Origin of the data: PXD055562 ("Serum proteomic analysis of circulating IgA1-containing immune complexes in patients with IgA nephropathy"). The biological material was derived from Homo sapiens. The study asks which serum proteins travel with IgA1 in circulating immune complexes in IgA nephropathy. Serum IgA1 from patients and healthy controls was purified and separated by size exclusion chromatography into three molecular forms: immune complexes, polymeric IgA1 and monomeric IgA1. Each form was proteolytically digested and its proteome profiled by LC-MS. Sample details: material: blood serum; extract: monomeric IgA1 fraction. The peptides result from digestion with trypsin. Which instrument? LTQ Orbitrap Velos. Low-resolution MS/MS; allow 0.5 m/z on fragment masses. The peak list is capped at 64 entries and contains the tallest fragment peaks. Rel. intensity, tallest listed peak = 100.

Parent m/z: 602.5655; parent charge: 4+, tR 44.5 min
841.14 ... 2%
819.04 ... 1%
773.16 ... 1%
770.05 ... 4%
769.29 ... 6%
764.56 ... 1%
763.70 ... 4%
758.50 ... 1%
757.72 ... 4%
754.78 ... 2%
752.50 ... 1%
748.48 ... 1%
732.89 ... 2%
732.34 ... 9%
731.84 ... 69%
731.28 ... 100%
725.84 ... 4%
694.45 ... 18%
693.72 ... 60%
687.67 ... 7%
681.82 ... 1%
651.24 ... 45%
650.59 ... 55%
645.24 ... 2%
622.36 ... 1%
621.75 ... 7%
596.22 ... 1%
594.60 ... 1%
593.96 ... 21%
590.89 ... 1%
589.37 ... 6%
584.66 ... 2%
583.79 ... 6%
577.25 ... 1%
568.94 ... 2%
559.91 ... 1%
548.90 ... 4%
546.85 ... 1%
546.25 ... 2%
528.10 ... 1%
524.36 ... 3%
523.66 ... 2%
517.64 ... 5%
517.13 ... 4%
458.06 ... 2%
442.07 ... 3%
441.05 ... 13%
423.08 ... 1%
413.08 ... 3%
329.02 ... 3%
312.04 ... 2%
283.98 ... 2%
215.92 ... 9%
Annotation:
- 215.92: b2
- 329.02: b3
- 650.59: b17+++
- 693.72: y12++ or y18+++
- 731.84: y19+++
Plausible peptides: {"TNLESILSYPKDFTCVHQALK": "confident, 99%"}
Formula: C108H171N27O33S
Calculated monoisotopic mass: 2406.2253 Da
Bond coverage: 3 of 20
Protein: Plasma protease C1 inhibitor (SERPING1, P05155)
Location: 191-211
Measured neutral mass: 2406.233 Da
Stretches of unproven order: T1-N2, E4-H17, Q18-K21